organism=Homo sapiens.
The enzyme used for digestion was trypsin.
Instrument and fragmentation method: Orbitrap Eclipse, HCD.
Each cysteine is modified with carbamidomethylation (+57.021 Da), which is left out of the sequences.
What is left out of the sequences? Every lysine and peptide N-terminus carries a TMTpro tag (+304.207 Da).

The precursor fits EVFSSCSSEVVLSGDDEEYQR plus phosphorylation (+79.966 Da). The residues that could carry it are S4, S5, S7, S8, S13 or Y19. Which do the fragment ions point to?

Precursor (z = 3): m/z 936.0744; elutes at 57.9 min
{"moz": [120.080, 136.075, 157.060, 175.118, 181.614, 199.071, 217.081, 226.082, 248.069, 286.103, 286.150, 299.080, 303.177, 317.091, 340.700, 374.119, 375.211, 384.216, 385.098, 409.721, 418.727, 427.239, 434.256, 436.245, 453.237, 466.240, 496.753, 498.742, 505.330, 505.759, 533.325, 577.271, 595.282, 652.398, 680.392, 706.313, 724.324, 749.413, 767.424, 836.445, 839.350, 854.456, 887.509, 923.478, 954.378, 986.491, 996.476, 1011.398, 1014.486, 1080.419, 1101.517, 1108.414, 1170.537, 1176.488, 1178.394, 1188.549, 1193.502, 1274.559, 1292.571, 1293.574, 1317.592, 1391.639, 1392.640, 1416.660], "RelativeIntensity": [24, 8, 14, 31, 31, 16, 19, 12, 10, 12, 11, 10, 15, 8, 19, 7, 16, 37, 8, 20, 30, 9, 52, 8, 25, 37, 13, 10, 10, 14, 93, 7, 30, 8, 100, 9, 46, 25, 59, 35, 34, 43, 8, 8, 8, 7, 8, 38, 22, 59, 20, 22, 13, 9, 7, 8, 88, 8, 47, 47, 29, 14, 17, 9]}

It is S13, and not S8, that fits b8 at 1188.549, b9 at 1317.592 and b10 at 1416.660. The modification must be on S13, not on S7, to fit b7 at 1101.517, b9 at 1317.592 and b10 at 1416.660. There is a fit between y3 at 466.240, y5 at 724.324 and y6 at 839.350 and S13, and none between y3 at 466.240, y5 at 724.324 and y6 at 839.350 and Y19. Answer: S13 (EVFSSCSSEVVLS(+79.97)GDDEEYQR).

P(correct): 99%
Peak annotations: 120.080 imm F; 136.075 imm Y; 175.118 y1; 199.071 internal SE-18; 217.081 internal SE; 248.069 internal SC; 286.150 y2-17; 303.177 y2; 374.119 internal DEE; 434.256 b1; 466.240 y3; 505.330 a2; 533.325 b2; 577.271 y4-18; 595.282 y4; 652.398 a3; 680.392 b3; 706.313 y5-18; 724.324 y5; 749.413 b4-18; 767.424 b4; 836.445 b5-18; 839.350 y6; 854.456 b5; 954.378 y7; 986.491 a6; 996.476 b6-18; 1011.398 y8; 1014.486 b6; 1080.419 y9-98; 1101.517 b7; 1170.537 b8-18; 1178.394 y9; 1188.549 b8; 1193.502 y10-98; 1292.571 y11-98; 1293.574 y11-98 M+1; 1317.592 b9; 1391.639 y12-98; 1392.640 y12-98 M+1; 1416.660 b10